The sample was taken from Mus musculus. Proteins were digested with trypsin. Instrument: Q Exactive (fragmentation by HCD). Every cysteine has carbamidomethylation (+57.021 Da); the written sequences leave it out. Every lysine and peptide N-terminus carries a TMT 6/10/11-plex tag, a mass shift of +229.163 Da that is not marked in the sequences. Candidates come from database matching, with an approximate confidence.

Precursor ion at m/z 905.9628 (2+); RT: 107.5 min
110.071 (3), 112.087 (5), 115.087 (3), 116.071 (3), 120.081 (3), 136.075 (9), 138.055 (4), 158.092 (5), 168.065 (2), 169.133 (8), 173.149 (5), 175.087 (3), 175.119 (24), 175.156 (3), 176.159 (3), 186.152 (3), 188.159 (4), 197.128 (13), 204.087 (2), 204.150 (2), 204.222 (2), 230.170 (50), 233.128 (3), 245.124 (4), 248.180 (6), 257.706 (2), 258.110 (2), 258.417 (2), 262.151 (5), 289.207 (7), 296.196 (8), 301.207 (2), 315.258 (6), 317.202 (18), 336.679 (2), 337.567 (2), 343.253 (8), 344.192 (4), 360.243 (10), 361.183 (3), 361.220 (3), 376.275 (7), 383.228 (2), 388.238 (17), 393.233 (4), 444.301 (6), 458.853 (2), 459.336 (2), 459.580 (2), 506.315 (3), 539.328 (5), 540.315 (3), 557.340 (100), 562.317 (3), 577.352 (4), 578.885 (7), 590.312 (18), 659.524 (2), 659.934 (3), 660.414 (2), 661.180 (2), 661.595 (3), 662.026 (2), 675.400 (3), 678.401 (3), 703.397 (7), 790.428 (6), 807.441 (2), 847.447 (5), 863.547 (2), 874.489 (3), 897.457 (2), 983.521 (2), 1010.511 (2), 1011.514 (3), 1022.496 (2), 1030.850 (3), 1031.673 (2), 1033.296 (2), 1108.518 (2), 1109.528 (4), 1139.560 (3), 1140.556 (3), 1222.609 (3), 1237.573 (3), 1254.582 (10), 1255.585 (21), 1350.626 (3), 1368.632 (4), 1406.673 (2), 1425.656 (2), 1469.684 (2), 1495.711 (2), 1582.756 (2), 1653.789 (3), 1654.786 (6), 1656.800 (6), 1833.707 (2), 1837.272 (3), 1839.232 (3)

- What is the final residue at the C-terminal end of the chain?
  R (arginine).

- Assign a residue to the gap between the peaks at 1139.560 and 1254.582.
  The spacing comes out at 115.022. That corresponds to aspartate (D), residue mass 115.027.

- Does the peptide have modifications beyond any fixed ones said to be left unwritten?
  Yes, it is modified: oxidation on W3.

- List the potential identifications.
  SAW(+15.99)LSGYEDPVVSR (90%)

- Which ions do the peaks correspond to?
  Imm-R-NH3 (112.09) | Imm-Y (136.08) | y1-NH3+ (158.09) | PV-CO internal (169.13) | y1+ (175.12) | PV internal (197.13) | intact tag (230.17) | y2-NH3+ (245.12) | y2+ (262.15) | a1+ (289.21) | PVV internal (296.20) | b1+ (317.20) | y3-NH3+ (344.19) | a2+ (360.24) | y3+ (361.22) | PVVS internal (383.23) | b2+ (388.24) | y5-H2O+ (539.33) | y5-NH3+ (540.32) | y5+ (557.34) | a3+ (562.32) | b3+ (590.31) | a4+ (675.40) | b4+ (703.40) | b5+ (790.43) | b6+ (847.45) | b7+ (1010.51) | y10+ (1108.52) | b8+ (1139.56) | b8+ iso1 (1140.56) | b9+ (1254.58)

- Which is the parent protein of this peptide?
  Prolyl 4-hydroxylase subunit alpha-1 (P4ha1, Q60715), residues 383 to 396.

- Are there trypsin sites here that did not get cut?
  There are none.